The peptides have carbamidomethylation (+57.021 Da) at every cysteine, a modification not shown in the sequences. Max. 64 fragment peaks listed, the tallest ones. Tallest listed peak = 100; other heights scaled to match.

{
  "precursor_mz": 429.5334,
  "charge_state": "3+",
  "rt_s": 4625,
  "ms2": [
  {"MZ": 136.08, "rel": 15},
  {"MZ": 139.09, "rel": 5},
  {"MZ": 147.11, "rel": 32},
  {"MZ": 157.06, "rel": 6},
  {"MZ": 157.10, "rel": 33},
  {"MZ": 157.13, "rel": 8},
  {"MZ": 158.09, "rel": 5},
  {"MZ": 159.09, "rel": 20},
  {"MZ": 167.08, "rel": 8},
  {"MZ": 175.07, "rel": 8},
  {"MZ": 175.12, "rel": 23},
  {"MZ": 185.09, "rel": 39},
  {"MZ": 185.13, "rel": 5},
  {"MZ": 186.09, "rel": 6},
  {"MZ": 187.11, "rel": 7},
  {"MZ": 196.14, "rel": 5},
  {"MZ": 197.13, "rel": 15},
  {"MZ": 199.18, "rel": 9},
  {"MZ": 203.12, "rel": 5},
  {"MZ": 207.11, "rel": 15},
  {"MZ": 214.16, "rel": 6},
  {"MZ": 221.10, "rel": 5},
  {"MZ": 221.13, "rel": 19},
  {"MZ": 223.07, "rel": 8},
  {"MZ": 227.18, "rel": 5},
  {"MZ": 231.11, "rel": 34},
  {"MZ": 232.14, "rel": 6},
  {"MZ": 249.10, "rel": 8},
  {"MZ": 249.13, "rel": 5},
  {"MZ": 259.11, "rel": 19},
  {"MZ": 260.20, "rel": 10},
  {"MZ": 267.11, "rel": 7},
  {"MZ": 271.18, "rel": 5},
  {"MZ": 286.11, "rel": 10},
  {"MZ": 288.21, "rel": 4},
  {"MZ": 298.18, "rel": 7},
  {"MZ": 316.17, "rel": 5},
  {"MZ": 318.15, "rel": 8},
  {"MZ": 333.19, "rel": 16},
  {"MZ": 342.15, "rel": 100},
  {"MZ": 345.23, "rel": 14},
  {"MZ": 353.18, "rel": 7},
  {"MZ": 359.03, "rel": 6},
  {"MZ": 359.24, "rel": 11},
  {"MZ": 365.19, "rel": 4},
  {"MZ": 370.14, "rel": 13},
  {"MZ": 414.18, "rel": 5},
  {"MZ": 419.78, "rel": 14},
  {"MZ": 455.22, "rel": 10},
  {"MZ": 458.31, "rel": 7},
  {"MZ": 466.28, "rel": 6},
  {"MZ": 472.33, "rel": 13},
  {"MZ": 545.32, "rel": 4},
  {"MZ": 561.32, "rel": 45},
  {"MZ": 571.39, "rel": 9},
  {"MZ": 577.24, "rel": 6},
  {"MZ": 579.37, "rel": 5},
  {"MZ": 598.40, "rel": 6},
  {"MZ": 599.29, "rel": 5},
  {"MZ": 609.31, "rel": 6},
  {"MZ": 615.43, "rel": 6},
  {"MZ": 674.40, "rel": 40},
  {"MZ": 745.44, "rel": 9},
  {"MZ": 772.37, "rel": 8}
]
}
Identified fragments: Y immonium 136.08; y1 147.11; W immonium 159.09; a2 221.13; b2-H2O 231.11; b2 249.13; y2-NH3 316.17; y2 333.19; internal-FEH 414.18; y6^2 455.22; y4 609.31; y5 772.37
Peptide matches:
- TFEHYFEWK | 99%
Mods: none
Mass error: +1.2 ppm
Bonds covered: 6 of 8
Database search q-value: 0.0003

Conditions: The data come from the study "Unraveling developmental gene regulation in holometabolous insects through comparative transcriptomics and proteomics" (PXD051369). Species: Bombyx mori. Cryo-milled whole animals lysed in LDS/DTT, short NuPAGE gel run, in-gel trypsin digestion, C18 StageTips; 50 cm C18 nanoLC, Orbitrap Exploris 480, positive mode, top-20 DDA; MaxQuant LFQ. Experimental condition: material: whole animal; time: pupa, day 3 post-pupation; stage: pupa. Protein digestion was performed with trypsin. Run on Orbitrap Exploris 480, fragmented with HCD.